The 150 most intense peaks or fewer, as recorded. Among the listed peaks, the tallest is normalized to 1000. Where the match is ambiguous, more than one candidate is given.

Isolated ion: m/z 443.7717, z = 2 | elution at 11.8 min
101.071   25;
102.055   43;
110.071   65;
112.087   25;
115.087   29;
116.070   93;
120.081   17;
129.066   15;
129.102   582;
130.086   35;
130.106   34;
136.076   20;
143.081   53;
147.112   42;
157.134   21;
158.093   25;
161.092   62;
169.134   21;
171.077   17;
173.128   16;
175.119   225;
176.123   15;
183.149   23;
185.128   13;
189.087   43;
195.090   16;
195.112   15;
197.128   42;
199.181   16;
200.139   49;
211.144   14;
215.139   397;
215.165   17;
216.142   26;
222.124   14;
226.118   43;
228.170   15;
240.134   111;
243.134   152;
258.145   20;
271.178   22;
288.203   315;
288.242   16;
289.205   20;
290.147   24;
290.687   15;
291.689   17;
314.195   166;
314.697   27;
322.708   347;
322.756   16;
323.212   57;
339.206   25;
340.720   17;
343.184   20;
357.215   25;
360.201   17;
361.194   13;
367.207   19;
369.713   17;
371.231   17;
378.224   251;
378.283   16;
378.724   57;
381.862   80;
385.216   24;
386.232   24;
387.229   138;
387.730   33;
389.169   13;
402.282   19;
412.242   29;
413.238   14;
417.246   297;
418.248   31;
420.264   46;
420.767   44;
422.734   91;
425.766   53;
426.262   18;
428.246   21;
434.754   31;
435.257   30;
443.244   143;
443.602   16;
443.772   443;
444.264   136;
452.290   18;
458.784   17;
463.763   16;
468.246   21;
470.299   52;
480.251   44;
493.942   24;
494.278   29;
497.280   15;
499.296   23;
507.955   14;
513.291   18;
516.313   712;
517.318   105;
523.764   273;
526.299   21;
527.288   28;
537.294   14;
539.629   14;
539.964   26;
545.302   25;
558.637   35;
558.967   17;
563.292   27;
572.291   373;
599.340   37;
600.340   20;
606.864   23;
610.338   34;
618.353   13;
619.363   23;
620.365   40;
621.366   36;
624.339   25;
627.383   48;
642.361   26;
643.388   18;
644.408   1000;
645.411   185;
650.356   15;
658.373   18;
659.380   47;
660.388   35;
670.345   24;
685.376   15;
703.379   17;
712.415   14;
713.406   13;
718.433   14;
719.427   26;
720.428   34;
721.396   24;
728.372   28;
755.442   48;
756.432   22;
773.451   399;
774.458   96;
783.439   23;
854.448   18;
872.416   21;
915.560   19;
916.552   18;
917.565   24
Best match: LEKVEIR
Match probability: 99%
Molecular formula: C39H71N11O12 | Precursor error: +0.5 ppm | Explained intensity: 59% | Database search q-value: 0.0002 | Organism: Akkermansia muciniphila | Neutral mass: 885.529 Da
Fragment ions:
- 644.41: y5
- 516.31: y4
- 443.77: p²⁺
- 773.45: y6
- 215.14: a2
- 322.71: y5²⁺
- 288.20: y2
- 417.25: y3
- 378.22: y6-H2O²⁺
- 175.12: y1
- 645.41: y5 isotope
- 314.20: y5-NH3²⁺
- 243.13: b2
- 387.23: y6²⁺
- 240.13: EK-H2O internal
- 517.32: y4 isotope
- 774.46: y6 isotope
- 323.21: y5²⁺ isotope
- 378.72: y6-H2O²⁺ isotope
- 470.30: b4
- 755.44: y6-H2O
- 627.38: y5-NH3
- 102.06: E immonium
- 599.34: b5
- 387.73: y6²⁺ isotope
- 418.25: y3 isotope
- 314.70: y5-NH3²⁺ isotope
- 216.14: a2 isotope
- 112.09: R-NH3 immonium
- 158.09: y1-NH3
- 357.22: EKV internal
- 271.18: y2-NH3
- 756.43: y6-NH3
- 289.21: y2 isotope
- 258.15: EK internal
- 600.34: b5 isotope
- 452.29: b4-H2O
- 371.23: b3
- 228.17: KV internal
- 176.12: y1 isotope

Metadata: The sample was prepared from Akkermansia muciniphila ATCC BAA-835. Conditions of this sample: strain: MucT (ATCC BAA-835); material: cells; medium: basal medium; treatment: vehicle control; time: 21 h. Proteins were digested with trypsin. Precursors were fragmented using HCD; instrument: Orbitrap Exploris 480.